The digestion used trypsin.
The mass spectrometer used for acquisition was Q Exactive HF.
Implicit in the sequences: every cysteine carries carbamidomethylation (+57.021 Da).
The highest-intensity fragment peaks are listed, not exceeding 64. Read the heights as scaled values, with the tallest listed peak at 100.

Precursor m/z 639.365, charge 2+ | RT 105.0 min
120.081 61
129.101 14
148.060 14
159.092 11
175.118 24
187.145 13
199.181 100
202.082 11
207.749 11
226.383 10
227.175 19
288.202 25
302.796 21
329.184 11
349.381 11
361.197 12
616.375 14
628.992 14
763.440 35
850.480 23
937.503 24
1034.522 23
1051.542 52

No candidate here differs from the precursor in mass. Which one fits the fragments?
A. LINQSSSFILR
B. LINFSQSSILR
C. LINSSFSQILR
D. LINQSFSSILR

(C)

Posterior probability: 0.99
Peak labels:
175.12 → y1
288.20 → y2
616.38 → y5
763.44 → y6
850.48 → y7
937.50 → y8
1051.54 → y9
227.18 → b2
1034.52 → y9-NH3
199.18 → a2
202.08 → internal NS
120.08 → immonium F